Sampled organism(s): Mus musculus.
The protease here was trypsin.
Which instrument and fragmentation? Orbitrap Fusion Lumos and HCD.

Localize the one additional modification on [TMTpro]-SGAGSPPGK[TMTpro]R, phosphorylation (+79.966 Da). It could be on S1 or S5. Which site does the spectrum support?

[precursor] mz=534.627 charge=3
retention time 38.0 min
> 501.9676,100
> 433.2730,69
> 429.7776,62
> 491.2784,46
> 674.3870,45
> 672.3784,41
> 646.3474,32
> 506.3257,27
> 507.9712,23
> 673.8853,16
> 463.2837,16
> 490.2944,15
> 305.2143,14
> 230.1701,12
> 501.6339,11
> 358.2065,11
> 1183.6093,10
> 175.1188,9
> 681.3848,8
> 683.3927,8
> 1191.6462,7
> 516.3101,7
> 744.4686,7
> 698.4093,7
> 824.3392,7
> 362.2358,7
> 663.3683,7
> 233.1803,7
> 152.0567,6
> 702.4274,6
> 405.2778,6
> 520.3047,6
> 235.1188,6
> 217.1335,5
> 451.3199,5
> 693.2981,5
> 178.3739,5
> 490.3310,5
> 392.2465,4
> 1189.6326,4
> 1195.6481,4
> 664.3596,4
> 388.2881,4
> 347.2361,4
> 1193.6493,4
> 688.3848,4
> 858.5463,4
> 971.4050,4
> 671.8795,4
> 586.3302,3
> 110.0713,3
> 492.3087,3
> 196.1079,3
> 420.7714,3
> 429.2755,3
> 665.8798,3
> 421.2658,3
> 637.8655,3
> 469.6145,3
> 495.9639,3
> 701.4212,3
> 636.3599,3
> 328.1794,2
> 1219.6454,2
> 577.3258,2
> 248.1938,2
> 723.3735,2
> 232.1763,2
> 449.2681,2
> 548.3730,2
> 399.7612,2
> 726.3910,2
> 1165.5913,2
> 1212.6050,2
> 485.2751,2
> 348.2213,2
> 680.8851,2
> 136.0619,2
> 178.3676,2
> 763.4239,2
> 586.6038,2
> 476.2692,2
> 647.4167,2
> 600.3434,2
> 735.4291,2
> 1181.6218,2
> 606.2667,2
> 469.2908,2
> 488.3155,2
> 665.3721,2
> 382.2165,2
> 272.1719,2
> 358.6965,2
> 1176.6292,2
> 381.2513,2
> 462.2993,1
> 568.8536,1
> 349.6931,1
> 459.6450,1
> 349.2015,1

It is S5, and not S1, that fits b1 at 392.2465, b3 at 520.3047 and b4 at 577.3258. S5 is the site: [TMTpro]-SGAGS[Phospho]PPGK[TMTpro]R.

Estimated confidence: confident
Fragment assignments: 175.12 -> y1, 381.25 -> y4^2+, 858.55 -> y5, 429.78 -> y5^2+, 392.25 -> b1, 449.27 -> b2, 520.30 -> b3, 577.33 -> b4, 647.42 -> y3-NH3, 744.47 -> y4-NH3, 646.35 -> b5-H3PO4, 492.31 -> a3, 501.97 -> precursor-H3PO4^3+, 305.21 -> whole tag